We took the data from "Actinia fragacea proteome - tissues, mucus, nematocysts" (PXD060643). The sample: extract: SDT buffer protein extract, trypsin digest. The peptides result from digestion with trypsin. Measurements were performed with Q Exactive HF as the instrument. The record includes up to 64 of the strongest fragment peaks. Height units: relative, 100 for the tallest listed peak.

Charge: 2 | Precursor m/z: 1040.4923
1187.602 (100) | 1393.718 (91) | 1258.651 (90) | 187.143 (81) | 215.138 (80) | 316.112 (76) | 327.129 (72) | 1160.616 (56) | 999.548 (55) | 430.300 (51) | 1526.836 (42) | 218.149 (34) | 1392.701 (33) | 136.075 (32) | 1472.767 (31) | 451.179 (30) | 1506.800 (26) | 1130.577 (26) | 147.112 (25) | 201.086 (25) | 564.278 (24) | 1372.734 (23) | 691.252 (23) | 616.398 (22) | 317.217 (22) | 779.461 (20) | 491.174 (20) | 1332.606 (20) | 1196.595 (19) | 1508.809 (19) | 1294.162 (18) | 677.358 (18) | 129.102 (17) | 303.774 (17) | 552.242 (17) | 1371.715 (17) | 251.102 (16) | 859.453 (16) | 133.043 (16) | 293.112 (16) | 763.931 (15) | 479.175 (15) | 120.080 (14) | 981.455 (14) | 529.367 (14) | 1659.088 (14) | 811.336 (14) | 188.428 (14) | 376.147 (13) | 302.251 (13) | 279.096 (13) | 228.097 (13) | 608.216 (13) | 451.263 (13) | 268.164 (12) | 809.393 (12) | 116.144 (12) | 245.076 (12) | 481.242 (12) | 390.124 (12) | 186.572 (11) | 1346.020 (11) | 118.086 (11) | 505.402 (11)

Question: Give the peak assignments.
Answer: 147.112 y1 +K | 218.149 y2 +A | 317.217 y3 +V | 430.300 y4 +I | 529.367 y5 +V | 616.398 y6 +S | 779.461 y7 +Y | 999.548 y9 +GY | 1130.577 y10 +M | 1187.602 y11 +G | 1258.651 y12 +A | 1371.715 y13 +L | 1472.767 y14 +T | 201.086 b2 +AE | 316.112 b3 +D | 479.175 b4 +Y | 608.216 b5 +E | 129.102 y1-H2O | 677.358 y13-H2O²⁺ | 691.252 b6-H2O | 451.179 a4 | 187.143 TL-CO internal | 215.138 TL internal | 245.076 ED internal | 251.102 YS internal | 279.096 DY internal | 293.112 YE internal | 136.075 imm. Y

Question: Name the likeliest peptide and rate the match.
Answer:
1) AEDYETLAGMGYYSVIVAK, high, 90%

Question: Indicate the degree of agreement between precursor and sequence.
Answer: The m/z calculates to 1040.5008, so the error is -8.2 ppm.

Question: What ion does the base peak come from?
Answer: Identity of m/z 1187.602: y11 - the last 11 residues (GMGYYSVIVAK), charge 1+.